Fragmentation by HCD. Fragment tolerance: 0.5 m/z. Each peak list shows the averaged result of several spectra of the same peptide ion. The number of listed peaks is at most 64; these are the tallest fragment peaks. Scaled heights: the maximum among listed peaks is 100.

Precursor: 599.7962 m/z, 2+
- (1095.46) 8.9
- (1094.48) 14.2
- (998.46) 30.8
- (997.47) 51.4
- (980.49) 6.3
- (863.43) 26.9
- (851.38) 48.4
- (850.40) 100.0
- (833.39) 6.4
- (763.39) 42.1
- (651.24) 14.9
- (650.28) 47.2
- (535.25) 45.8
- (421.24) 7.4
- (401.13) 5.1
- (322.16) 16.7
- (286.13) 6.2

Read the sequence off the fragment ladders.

The neutral mass of the precursor (m/z 599.7962, 2+) is 1197.578 Da.

y fragments, read from the C-terminus, starting with one water and one proton (19.018):
y2 322.16: +303.14 = a gap that could be F + R, or M(+15.99) + R
y3 421.24: +99.08 = V
y4 535.25: +114.01 = N
y5 650.28: +115.03 = D
y6 763.39: +113.11 = L/I
y7 850.40: +87.01 = S
y8 997.47: +147.07 = F
Spacing between the final y ion and MH+: 201.12 = a gap that could be N + S

Putting the steps together: {201.12}FSLDNV{303.14}. This is not a full sequence. Mass does not tell L from I, so L stands for either.

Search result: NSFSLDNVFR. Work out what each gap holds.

Gap 201.12 -> NS (201.075)
Gap 303.14 -> FR (303.170)
Total: 1197.578 Da calculated, 1197.578 Da from the precursor.

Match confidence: confident, 99%
Matched peaks: [(322.16, "y2"), (421.24, "y3"), (535.25, "y4"), (650.28, "y5"), (763.39, "y6"), (850.40, "y7"), (997.47, "y8"), (833.39, "y7-NH3"), (980.49, "y8-NH3"), (651.24, "y5+i"), (851.38, "y7+i"), (998.46, "y8+i")]